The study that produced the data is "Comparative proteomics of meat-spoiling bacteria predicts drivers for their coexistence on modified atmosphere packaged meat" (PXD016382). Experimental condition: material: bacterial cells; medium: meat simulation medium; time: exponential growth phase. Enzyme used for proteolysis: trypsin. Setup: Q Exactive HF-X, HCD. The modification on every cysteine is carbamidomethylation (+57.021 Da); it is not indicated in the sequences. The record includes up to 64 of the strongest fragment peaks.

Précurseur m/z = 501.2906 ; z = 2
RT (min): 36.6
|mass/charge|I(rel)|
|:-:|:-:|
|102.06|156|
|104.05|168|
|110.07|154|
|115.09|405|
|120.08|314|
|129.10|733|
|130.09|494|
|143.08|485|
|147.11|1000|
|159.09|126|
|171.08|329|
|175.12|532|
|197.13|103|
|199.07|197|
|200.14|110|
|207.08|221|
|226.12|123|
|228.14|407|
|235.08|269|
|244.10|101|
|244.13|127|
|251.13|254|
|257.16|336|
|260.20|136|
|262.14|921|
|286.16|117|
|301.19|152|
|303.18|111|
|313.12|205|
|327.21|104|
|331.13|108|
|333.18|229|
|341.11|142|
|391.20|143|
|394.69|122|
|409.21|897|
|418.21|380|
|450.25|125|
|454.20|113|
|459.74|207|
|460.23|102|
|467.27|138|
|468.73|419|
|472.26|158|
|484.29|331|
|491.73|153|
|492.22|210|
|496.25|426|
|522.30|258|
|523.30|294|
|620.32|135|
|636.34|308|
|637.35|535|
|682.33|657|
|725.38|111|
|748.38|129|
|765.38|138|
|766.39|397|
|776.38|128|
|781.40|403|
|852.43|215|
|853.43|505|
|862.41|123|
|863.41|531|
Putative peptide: MFQHVVLK (confidence 0.85)
Monoisotopic mass: 1000.5528 Da | Precursor error: +13.8 ppm | Explained intensity: 14% | Backbone bonds with an ion: 2 of 7 | Precursor neutral mass: 1000.567 Da
Peak identities: 147.11 -> y1, 260.20 -> y2, 130.09 -> y1-NH3, 251.13 -> a2, 104.05 -> immonium M, 110.07 -> immonium H, 120.08 -> immonium F